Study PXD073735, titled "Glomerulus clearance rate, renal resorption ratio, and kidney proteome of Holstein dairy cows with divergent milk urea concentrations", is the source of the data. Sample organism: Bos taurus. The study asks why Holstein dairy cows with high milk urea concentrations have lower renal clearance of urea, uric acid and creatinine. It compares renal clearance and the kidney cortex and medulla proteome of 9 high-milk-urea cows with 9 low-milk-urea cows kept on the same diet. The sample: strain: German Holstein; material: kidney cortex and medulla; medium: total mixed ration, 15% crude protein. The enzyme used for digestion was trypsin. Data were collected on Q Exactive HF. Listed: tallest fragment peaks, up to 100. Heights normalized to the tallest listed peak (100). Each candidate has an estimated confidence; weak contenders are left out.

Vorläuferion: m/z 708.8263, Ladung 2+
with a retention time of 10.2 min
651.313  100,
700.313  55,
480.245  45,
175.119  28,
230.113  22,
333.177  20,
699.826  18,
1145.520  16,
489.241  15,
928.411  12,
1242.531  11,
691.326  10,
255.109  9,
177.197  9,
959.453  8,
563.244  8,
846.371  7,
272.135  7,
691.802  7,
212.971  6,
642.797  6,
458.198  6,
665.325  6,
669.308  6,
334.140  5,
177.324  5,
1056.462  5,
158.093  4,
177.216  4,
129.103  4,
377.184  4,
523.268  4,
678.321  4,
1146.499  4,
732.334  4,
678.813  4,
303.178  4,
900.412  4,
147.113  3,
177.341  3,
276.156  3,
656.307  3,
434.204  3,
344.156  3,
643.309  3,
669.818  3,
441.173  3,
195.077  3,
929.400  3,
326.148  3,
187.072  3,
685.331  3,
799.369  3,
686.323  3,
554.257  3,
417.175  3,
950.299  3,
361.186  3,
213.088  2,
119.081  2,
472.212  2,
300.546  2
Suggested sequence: DRGELNNEQGER (confidence 0.99)
Mods: none | Error: -0.6 ppm | Share of listed intensity explained: 60% | Bonds covered: 9 of 11 | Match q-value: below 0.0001 | Protein match: Sodium/potassium-transporting ATPase subunit beta (ATP1B1, G3MWR4) | Location: 135-146 | Order taken from the database: G3-E4, G10-E11
Fragment matches: 158.093 -> y1-NH3, 175.119 -> y1, 187.072 -> internal-GE, 255.109 -> b2-NH3, 272.135 -> b2, 344.156 -> y3-NH3, 361.186 -> y3, 441.173 -> b4-NH3, 458.198 -> b4, 472.212 -> y4-NH3, 489.241 -> y4, 554.257 -> b5-NH3, 642.797 -> y11-NH3^2+, 651.313 -> y11^2+, 685.331 -> b6, 699.826 -> precursor-H2O^2+, 700.313 -> precursor-NH3^2+, 732.334 -> y6, 799.369 -> b7, 846.371 -> y7, 900.412 -> a8, 928.411 -> b8, 959.453 -> y8, 1056.462 -> b9, 1145.520 -> y10, 1242.531 -> b11